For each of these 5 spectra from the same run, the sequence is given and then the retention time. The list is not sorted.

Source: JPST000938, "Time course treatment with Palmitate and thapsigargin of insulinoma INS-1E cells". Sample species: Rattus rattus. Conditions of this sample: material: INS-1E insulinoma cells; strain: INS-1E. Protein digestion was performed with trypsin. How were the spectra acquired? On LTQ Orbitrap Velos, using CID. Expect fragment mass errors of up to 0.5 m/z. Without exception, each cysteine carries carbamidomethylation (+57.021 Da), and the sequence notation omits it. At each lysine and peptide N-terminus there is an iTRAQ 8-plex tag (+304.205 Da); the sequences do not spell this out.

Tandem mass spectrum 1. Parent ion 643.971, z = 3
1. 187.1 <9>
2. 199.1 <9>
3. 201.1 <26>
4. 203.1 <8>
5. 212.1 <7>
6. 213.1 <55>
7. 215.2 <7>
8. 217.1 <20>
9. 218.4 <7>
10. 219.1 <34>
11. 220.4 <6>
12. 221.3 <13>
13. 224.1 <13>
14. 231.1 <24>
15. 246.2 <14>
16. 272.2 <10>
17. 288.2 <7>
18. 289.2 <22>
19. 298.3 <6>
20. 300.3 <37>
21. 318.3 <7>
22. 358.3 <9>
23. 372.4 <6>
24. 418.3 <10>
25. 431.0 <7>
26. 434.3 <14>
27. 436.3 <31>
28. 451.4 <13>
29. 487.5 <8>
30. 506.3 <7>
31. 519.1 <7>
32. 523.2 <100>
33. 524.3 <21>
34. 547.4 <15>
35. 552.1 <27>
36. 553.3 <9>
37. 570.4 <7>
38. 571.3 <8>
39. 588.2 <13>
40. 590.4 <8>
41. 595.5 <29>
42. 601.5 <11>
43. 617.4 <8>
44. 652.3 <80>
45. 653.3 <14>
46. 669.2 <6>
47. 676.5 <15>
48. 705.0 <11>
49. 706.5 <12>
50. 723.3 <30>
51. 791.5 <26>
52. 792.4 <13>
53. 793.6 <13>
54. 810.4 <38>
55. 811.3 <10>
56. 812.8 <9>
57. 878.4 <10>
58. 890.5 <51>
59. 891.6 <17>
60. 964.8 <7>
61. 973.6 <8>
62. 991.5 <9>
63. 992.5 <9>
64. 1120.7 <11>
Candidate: ELEDVTESAESM[+15.9949]NR
Posterior probability: 99%
Peak assignments: 289.2 y2, 436.3 y3, 523.2 y4, 652.3 y5, 723.3 y6, 810.4 y7, 570.4 y10²⁺, 434.3 b1, 547.4 b2, 676.5 b3, 791.5 b4, 890.5 b5, 991.5 b6, 1120.7 b7, 878.4 b13²⁺, 272.2 y2-NH3, 418.3 y3-H2O, 506.3 y4-NH3, 973.6 b6-H2O, 595.5 b8-H2O²⁺, 524.3 y4 M+1, 653.3 y5 M+1, 792.4 b4 M+1, 811.3 y7 M+1, 891.6 b5 M+1
tR = 37.0 min

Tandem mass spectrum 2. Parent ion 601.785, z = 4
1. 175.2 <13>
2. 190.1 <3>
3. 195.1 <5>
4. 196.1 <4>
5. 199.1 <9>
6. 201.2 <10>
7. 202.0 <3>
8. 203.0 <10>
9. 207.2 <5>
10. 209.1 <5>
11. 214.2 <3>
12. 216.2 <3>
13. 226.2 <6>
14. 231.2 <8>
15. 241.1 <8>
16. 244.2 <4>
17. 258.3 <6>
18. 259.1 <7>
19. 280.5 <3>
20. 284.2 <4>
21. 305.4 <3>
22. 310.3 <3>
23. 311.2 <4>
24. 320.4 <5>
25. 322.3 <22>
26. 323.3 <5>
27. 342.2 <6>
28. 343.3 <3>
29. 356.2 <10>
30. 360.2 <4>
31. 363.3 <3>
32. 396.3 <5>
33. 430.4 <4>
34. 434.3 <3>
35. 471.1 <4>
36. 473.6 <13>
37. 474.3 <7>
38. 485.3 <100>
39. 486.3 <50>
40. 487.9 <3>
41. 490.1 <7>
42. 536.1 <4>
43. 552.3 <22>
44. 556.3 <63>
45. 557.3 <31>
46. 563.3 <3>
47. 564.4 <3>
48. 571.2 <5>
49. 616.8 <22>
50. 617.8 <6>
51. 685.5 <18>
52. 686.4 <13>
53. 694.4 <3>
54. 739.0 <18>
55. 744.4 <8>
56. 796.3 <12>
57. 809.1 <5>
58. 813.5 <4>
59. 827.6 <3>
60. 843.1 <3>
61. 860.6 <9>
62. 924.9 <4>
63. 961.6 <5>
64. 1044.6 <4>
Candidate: GIRDDIEEEDDQEAYFR
Posterior probability: 99%
Peak assignments: 175.2 y1, 322.3 y2, 485.3 y3, 556.3 y4, 685.5 y5, 813.5 y6, 552.3 b7²⁺, 616.8 b8²⁺, 739.0 b10²⁺, 860.6 b12²⁺, 924.9 b13²⁺, 796.3 b11²⁺ or y6-NH3
tR = 38.6 min

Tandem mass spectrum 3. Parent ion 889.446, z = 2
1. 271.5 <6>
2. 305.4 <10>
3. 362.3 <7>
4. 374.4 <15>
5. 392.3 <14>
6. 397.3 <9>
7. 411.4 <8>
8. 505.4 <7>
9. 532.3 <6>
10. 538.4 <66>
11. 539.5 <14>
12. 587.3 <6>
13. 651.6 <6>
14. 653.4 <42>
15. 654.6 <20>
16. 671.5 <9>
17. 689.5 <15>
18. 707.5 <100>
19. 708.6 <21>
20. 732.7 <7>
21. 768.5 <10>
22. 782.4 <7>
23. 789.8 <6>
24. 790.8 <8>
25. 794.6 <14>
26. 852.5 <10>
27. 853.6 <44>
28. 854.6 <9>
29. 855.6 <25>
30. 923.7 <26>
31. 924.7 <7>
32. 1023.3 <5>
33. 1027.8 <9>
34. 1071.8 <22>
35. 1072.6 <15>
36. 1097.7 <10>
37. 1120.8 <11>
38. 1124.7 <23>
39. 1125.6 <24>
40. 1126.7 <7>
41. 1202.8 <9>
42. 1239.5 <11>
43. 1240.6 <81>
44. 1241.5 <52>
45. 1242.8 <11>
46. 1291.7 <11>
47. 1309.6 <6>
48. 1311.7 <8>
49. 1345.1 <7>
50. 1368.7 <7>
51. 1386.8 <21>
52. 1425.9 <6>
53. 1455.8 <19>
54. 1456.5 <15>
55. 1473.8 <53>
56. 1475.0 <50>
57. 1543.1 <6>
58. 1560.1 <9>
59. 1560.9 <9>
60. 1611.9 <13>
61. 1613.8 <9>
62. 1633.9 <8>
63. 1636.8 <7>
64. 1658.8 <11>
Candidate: SLSDSESDDSK
Posterior probability: 99%
Peak assignments: 538.4 y2, 653.4 y3, 768.5 y4, 855.6 y5, 1071.8 y7, 1386.8 y10, 392.3 b1, 505.4 b2, 707.5 b4, 794.6 b5, 923.7 b6, 1125.6 b8, 1240.6 b9, 1368.7 y10-H2O, 689.5 b4-H2O, 1309.6 b10-H2O, 1097.7 a8, 539.5 y2 M+1, 654.6 y3 M+1, 708.6 b4 M+1, 924.7 b6 M+1, 1126.7 b8 M+1, 1241.5 b9 M+1
tR = 14.4 min

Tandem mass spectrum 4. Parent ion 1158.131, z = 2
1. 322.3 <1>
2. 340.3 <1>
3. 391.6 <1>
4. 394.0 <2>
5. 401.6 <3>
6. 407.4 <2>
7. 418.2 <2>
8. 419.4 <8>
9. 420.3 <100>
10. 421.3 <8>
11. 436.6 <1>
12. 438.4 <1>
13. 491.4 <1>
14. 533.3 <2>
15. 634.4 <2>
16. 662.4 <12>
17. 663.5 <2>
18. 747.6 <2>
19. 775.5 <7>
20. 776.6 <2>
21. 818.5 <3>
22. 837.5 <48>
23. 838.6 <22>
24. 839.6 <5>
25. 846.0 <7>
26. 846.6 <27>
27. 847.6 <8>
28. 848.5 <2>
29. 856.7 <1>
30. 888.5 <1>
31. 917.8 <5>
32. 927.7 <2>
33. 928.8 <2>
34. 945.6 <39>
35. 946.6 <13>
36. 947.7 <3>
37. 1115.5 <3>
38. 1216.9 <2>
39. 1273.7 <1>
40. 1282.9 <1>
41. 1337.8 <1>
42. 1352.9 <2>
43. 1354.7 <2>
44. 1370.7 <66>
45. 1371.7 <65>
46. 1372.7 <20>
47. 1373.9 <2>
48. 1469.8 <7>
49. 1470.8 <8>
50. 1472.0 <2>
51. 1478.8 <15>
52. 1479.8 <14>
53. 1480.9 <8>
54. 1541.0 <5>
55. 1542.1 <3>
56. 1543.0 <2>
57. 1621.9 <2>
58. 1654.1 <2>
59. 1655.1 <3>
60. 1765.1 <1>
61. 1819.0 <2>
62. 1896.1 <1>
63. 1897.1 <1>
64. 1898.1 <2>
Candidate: DLELAVPGTYDPNQPIIR
Posterior probability: 99%
Peak assignments: 837.5 y7, 1370.7 y12, 1469.8 y13, 1541.0 y14, 420.3 b1, 533.3 b2, 662.4 b3, 775.5 b4, 846.6 b5, 945.6 b6, 1478.8 b11, 1352.9 y12-H2O, 634.4 a3, 747.6 a4, 421.3 b1 M+1, 663.5 b3 M+1, 776.6 b4 M+1, 838.6 y7 M+1, 847.6 b5 M+1, 946.6 b6 M+1, 1371.7 y12 M+1, 1470.8 y13 M+1, 1479.8 b11 M+1, 1542.1 y14 M+1
tR = 45.9 min

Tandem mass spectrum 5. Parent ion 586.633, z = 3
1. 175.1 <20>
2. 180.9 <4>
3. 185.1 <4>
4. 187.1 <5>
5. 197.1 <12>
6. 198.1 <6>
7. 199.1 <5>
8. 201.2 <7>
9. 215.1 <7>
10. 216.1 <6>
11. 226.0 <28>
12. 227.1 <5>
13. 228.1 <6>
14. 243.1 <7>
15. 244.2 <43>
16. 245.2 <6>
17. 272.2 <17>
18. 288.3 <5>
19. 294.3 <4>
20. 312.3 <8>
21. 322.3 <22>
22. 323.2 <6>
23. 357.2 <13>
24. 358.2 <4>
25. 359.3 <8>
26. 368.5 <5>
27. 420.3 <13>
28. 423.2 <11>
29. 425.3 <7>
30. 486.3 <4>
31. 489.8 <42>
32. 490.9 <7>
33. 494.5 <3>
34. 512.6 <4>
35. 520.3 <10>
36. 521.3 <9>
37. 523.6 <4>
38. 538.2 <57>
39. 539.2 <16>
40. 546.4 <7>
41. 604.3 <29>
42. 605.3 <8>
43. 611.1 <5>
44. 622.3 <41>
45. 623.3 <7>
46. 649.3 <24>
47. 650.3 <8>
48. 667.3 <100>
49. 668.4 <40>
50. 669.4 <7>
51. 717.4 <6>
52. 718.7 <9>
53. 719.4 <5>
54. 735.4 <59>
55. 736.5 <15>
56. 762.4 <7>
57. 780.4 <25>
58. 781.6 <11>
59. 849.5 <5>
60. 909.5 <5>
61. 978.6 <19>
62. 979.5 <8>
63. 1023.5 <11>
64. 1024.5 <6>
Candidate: DTTINEIEDTFR
Posterior probability: 99%
Peak assignments: 175.1 y1, 322.3 y2, 423.2 y3, 538.2 y4, 667.3 y5, 780.4 y6, 909.5 y7, 1023.5 y8, 420.3 b1, 622.3 b3, 735.4 b4, 849.5 b5, 978.6 b6, 489.8 b6²⁺, 546.4 b7²⁺, 718.7 b10²⁺, 520.3 y4-H2O, 649.3 y5-H2O, 762.4 y6-H2O, 604.3 b3-H2O, 717.4 b4-H2O, 539.2 y4 M+1, 605.3 b3-H2O M+1, 623.3 b3 M+1, 736.5 b4 M+1, 781.6 y6 M+1, 979.5 b6 M+1, 1024.5 y8 M+1
tR = 46.3 min